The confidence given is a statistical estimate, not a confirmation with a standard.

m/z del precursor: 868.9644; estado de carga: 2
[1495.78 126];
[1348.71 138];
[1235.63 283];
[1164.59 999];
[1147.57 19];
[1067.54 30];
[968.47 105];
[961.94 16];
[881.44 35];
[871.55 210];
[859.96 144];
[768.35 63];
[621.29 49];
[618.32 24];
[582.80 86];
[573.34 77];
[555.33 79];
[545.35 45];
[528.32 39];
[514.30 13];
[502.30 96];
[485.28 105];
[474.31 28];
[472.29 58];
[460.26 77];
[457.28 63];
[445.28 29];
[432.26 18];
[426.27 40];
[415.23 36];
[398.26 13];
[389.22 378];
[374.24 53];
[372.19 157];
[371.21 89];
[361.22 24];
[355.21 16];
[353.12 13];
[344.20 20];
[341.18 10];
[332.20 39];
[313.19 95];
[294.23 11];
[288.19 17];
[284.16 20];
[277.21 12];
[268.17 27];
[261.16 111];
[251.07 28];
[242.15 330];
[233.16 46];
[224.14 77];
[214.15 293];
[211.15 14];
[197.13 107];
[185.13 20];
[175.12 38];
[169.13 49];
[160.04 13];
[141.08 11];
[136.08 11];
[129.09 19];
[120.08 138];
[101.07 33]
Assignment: QLFLAPVSLFC[Methylthio]PSLR
Confidence: very high, 99%
Modifications: methylthio (MMTS) blocking on C11
Calculated mass: 1735.9154 Da
Error: -0.6 ppm
Bonds covered: 11 of 14
Observed mass: 1735.914 Da
Stretches of unproven order: Q1-L2, P12-L14
What each peak is:
175.12 y1
472.29 y4
621.29 y5
768.35 y6
881.44 y7
968.47 y8
1067.54 y9
1164.59 y10
582.80 y10²⁺
1235.63 y11
618.32 y11²⁺
1348.71 y12
1495.78 y13
242.15 b2
389.22 b3
502.30 b4
573.34 b5
1147.57 y10-NH3
224.14 b2-H2O
371.21 b3-H2O
372.19 b3-NH3
485.28 b4-NH3
555.33 b5-H2O
101.07 a1
214.15 a2
361.22 a3
474.31 a4
545.35 a5
859.96 p-H2O²⁺
185.13 int(LA)
197.13 int(PV)
233.16 int(LF-CO)
261.16 int(LF)
268.17 int(APV)
284.16 int(PVS)
332.20 int(FLA)
374.24 int(LFL)
445.28 int(LFLA)
120.08 imm F

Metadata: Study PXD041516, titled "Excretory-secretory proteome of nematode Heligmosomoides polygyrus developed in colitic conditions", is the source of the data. The sample material stems from Heligmosomoides polygyrus bakeri. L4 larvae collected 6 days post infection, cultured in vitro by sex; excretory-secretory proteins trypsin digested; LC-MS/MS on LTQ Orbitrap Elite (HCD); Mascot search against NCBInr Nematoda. The sample: material: excretory-secretory products; time: L4 stage (6 days post infection). For digestion, trypsin was used. Spectrometer: LTQ Orbitrap Elite.